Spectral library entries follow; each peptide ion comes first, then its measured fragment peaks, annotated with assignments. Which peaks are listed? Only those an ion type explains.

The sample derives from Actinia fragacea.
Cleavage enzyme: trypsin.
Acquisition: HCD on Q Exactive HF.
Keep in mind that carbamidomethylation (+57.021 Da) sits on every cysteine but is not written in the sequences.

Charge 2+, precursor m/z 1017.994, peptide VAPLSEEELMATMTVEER
1) moz: 104.053 intensity: 105 label: immonium M
2) moz: 143.118 intensity: 146 label: a2
3) moz: 169.097 intensity: 132 label: int AP
4) moz: 171.113 intensity: 191 label: b2
5) moz: 175.119 intensity: 255 label: y1
6) moz: 183.150 intensity: 607 label: int PL-CO
7) moz: 201.123 intensity: 181 label: int LS
8) moz: 211.144 intensity: 482 label: int PL
9) moz: 217.082 intensity: 106 label: int SE
10) moz: 217.138 intensity: 535 label: int LM-CO
11) moz: 245.131 intensity: 386 label: int LM
12) moz: 268.165 intensity: 267 label: b3
13) moz: 298.176 intensity: 148 label: int PLS
14) moz: 304.162 intensity: 178 label: y2
15) moz: 316.168 intensity: 200 label: int LMA
16) moz: 427.216 intensity: 130 label: int PLSE
17) moz: 468.277 intensity: 102 label: b5
18) moz: 556.262 intensity: 238 label: int PLSEE
19) moz: 633.319 intensity: 248 label: y5
20) moz: 685.302 intensity: 224 label: int PLSEEE
21) moz: 764.361 intensity: 234 label: y6
22) moz: 865.405 intensity: 508 label: y7
23) moz: 924.428 intensity: 246 label: y16-NH3^2+
24) moz: 932.931 intensity: 393 label: y16^2+
25) moz: 936.446 intensity: 1000 label: y8
26) moz: 1067.486 intensity: 979 label: y9
27) moz: 1180.564 intensity: 422 label: y10
28) moz: 1309.599 intensity: 425 label: y11
29) moz: 1438.646 intensity: 475 label: y12
30) moz: 1567.688 intensity: 233 label: y13
31) moz: 1654.731 intensity: 593 label: y14
How sure: 0.99

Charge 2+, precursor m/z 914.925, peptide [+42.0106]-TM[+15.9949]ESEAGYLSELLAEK
1) moz: 147.112 intensity: 230 label: y1
2) moz: 258.143 intensity: 169 label: y2-H2O
3) moz: 273.089 intensity: 1000 label: b2-H2O
4) moz: 276.154 intensity: 102 label: y2
5) moz: 291.099 intensity: 343 label: b2
6) moz: 292.128 intensity: 125 label: int AGY
7) moz: 329.180 intensity: 131 label: y3-H2O
8) moz: 347.191 intensity: 494 label: y3
9) moz: 402.130 intensity: 135 label: b3-H2O
10) moz: 405.210 intensity: 103 label: int AGYL
11) moz: 420.141 intensity: 596 label: b3
12) moz: 460.274 intensity: 282 label: y4
13) moz: 489.162 intensity: 352 label: b4-H2O
14) moz: 507.173 intensity: 229 label: b4
15) moz: 573.354 intensity: 210 label: y5
16) moz: 618.204 intensity: 384 label: b5-H2O
17) moz: 689.239 intensity: 143 label: b6-H2O
18) moz: 702.397 intensity: 123 label: y6
19) moz: 707.252 intensity: 193 label: b6
20) moz: 764.271 intensity: 271 label: b7
21) moz: 789.431 intensity: 371 label: y7
22) moz: 902.513 intensity: 355 label: y8
23) moz: 927.334 intensity: 123 label: b8
24) moz: 1065.579 intensity: 190 label: y9
25) moz: 1122.598 intensity: 888 label: y10
26) moz: 1193.636 intensity: 532 label: y11
27) moz: 1322.677 intensity: 223 label: y12
28) moz: 1409.711 intensity: 379 label: y13
29) moz: 1538.739 intensity: 136 label: y14
How sure: 0.99